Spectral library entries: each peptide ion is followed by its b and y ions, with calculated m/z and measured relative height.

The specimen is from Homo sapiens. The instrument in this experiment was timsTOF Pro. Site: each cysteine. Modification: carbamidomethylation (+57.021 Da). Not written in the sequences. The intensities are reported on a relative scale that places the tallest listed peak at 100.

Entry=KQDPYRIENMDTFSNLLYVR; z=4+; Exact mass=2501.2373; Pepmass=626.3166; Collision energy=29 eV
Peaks
- (437.251,100.00) y3
- (550.335,85.94) y4
- (515.769,78.86) b8^2
- (372.188,55.86) b3
- (394.706,54.93) b6^2
- (695.825,52.59) b11^2
- (663.419,52.10) y5
- (777.462,51.17) y6
- (257.161,50.68) b2
- (746.348,46.48) b12^2
- (819.883,44.14) b13^2
- (920.420,44.14) b15^2
- (572.791,37.55) b9^2
- (638.311,37.55) b10^2
- (788.405,32.40) b6
- (863.399,27.22) b14^2
- (864.494,25.83) y7
- (976.962,22.53) b16^2
- (1011.562,13.15) y8
- (1164.570,11.74) b19^2
$$$$

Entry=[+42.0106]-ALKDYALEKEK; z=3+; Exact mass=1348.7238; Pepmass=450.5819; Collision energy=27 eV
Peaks
- (704.361,100.00) b6
- (533.293,95.70) y4
- (633.324,95.26) b5
- (276.155,89.26) y2
- (404.250,79.83) y3
- (646.377,66.11) y5
- (618.845,50.63) y10^2
- (562.303,49.37) y9^2
- (995.504,45.92) y8
- (440.742,43.77) y7^2
- (498.256,35.21) y8^2
- (470.261,27.05) b4
- (355.234,23.18) b3
- (880.477,19.74) y7
- (717.414,17.16) y6
- (359.211,12.45) y6^2
- (817.445,9.44) b7
- (946.488,8.15) b8
$$$$

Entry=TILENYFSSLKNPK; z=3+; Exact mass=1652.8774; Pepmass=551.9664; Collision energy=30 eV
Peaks
- (773.452,100.00) y7
- (686.420,78.66) y6
- (486.303,67.09) y4
- (663.838,62.21) y11^2
- (599.317,58.54) y10^2
- (358.208,57.91) y3
- (215.139,53.03) b2
- (328.223,50.59) b3
- (776.922,44.51) y13^2
- (720.380,43.29) y12^2
- (599.388,35.99) y5
- (460.764,33.54) y8^2
- (920.520,33.54) y8
- (1083.583,30.49) y9
- (457.266,29.88) b4
- (542.295,15.86) y9^2
- (1197.626,13.42) y10
$$$$

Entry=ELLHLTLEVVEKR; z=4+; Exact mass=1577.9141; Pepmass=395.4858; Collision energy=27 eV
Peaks
- (531.325,100.00) y4
- (432.257,89.45) y3
- (475.271,83.35) b8^2
- (759.436,50.88) y6
- (303.214,40.36) y2
$$$$